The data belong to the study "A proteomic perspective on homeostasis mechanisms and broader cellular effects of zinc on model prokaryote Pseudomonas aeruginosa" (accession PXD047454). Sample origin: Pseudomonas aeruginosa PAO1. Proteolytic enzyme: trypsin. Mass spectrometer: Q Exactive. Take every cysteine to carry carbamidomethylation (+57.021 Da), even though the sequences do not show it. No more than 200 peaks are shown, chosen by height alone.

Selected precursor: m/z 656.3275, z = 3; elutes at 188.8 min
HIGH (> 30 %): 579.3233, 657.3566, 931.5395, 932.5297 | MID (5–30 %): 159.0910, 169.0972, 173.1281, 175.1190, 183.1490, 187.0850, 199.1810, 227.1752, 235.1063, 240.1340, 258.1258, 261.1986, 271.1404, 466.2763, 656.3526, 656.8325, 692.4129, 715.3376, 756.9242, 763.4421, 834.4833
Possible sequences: {"DFMQGQESIPAAIAAYVR": 0.90}
PTMs: none; Chemical formula: C87H135N23O27S; Precursor error: -0.6 ppm; Bond coverage: 6 of 17; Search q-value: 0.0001; Protein: 3-methyl-2-oxobutanoate hydroxymethyltransferase 2 (panB2, Q9HV70); Location: 233-250; Taxon: Pseudomonas aeruginosa; Precursor neutral mass: 1965.961 Da; Order not shown by the fragments: D1-I9, A14-V17
Annotation: 169.0972 is PA internal | 175.1190 is y1 | 235.1063 is a2 | 240.1340 is PAA internal | 466.2763 is y9^2 | 579.3233 is y5 | 692.4129 is y6 | 763.4421 is y7 | 834.4833 is y8 | 931.5395 is y9